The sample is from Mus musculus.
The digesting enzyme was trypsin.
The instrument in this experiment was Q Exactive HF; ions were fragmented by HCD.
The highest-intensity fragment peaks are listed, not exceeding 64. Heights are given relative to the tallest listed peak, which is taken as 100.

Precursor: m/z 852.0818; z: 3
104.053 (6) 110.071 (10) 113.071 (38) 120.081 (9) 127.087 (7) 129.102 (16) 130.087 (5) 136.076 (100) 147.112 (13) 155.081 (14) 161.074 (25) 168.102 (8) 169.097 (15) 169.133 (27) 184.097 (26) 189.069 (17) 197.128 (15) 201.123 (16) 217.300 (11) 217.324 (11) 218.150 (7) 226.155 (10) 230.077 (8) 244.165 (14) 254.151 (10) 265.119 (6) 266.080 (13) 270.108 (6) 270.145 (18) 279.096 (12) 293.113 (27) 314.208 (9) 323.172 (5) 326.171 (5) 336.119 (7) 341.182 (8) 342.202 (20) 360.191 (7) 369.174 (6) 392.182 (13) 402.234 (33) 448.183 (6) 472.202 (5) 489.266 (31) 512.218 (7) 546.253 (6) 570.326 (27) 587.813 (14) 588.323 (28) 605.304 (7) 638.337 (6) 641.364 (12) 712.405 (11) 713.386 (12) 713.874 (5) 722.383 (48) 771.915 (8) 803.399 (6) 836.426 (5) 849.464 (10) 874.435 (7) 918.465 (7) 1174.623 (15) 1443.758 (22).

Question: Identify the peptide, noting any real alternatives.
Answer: GMYDGPVYEVPATPK(+100.02)HAAPAPSAK (0.99)

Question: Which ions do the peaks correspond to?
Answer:
  104.053 M immonium
  110.071 H immonium
  127.087 GP-28 internal
  129.102 y1-18
  130.087 y1-17
  136.076 Y immonium
  147.112 y1
  155.081 GP internal
  161.074 a2
  169.097 PA internal
  169.133 PV-28 internal
  189.069 b2
  197.128 PV internal
  201.123 y2-17
  218.150 y2
  254.151 GPV internal
  265.119 YE-28 internal
  270.108 DGP internal
  270.145 PAT internal
  279.096 YD internal
  293.113 YE internal
  326.171 PK(+100.02) internal
  336.119 YDG internal
  360.191 PVY internal
  369.174 DGPV internal
  392.182 VYE internal
  402.234 y4
  570.326 y6
  587.813 y11^2
  605.304 PK(+100.02)HAA internal
  638.337 y12^2
  641.364 y7
  712.405 y8
  713.386 y14-18^2
  713.874 y14-17^2
  722.383 y14^2
  771.915 y15^2
  849.464 y9
  1174.623 y11
  1443.758 y14

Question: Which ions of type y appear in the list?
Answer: y1, y2, y4, y6, y7, y8, y9, y11, y12, y14 and y15.